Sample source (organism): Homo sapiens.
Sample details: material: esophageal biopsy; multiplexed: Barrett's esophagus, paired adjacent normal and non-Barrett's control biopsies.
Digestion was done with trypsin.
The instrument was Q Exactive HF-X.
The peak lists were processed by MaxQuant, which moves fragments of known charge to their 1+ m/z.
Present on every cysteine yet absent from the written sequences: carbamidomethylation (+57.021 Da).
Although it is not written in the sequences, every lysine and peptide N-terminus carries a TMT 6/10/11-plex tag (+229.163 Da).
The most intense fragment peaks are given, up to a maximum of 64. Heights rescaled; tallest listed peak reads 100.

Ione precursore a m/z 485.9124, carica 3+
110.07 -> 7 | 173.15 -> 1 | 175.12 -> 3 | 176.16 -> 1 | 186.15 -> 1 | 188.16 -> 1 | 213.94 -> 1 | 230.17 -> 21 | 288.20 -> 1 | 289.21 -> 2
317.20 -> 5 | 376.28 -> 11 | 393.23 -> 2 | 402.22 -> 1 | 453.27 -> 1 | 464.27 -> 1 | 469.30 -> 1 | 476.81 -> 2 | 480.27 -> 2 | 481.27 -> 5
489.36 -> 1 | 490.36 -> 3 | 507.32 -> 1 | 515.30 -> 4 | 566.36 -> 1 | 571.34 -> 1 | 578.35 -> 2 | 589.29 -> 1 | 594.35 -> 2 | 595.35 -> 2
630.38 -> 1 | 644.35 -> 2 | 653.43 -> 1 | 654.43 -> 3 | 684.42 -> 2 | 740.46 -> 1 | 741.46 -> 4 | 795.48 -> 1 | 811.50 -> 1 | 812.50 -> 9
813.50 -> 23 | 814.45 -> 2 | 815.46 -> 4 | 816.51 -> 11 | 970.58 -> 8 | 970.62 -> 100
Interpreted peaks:
230.17: intact tag
317.20: a1
402.22: b2
515.30: b3
644.35: b4
Suggested sequence: DGLEM[+15.9949]EKC
Conf.: 90%
Other candidates: n/a
Modified residues: oxidation on M5 | Elemental formula: C54[13C]8H104N12[15N]2O21S2 | Theoretical neutral mass: 1454.7151 Da | Intensity explained: 12% | Backbone bonds with an ion: 3 of 7 | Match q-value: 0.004 | Residues whose order the peaks leave open: D1-G2, M5-C8